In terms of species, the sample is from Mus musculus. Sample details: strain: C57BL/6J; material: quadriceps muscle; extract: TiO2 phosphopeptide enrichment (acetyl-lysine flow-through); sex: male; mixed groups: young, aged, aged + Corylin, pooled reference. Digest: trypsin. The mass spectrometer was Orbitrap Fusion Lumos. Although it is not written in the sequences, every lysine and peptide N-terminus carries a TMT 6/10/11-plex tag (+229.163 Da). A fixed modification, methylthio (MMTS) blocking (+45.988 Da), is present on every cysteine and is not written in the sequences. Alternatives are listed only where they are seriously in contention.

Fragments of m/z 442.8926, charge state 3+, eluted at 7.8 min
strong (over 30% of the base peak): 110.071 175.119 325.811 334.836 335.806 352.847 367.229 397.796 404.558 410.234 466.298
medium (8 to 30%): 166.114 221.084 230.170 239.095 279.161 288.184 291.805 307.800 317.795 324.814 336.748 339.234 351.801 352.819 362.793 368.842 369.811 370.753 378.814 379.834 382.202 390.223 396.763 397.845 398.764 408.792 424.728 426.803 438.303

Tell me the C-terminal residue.
R (arginine).

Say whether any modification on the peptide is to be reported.
Yes, list phosphorylation on S4.

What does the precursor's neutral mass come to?
First m/z − 1.00728, then × 3: 1325.656 Da.

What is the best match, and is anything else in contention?
  HVHS(+79.97)PERR | 0.99

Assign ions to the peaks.
410.23 (precursor-H3PO4³⁺) | 367.23 (b1) | 466.30 (b2) | 110.07 (imm. H) | 175.12 (y1) | 230.17 (whole tag) | 279.16 (y4²⁺) | 166.11 (y2²⁺) | 339.23 (a1) | 438.30 (a2) | 382.20 (y6-H3PO4²⁺)

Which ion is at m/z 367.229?
The ion at m/z 367.229 is b1, corresponding to the first residue (H), charge 1+.

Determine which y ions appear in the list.
y1, y2 and y4.

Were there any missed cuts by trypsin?
The count is 1, after R7.